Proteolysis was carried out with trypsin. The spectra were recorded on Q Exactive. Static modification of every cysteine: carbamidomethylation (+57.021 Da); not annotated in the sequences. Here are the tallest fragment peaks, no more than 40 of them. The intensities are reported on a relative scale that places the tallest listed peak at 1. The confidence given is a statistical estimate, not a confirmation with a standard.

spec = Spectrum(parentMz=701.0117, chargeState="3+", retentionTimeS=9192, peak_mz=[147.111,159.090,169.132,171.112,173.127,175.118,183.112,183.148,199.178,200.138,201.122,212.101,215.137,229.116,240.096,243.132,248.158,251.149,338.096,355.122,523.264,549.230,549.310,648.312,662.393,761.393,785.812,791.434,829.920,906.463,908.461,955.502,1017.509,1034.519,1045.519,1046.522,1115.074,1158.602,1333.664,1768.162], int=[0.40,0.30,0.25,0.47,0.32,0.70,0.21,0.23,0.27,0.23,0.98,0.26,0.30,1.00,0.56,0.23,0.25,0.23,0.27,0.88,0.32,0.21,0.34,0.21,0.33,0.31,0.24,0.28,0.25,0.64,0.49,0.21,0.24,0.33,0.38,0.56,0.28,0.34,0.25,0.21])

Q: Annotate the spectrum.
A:
mz,ion
175.118,y1
212.101,a2
240.096,b2
338.096,b3-NH3
355.122,b3
523.264,y8++
648.312,y5
761.393,y6
829.920,y13-NH3++
908.461,y7
1045.519,y8
1158.602,y9

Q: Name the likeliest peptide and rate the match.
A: [Gln->pyro-Glu]-QQDAQEFLLHFINMVER
Certainty: 99%
Alternative assignments: none in contention
Likely interfering peptide: VELEAKVDALQDEINFLR (3+, m/z 701.38): b2 229.116, y4 549.310, y5 662.393, y6 791.434, y7 906.463, b9 955.502, y8 1034.519, y11 1333.664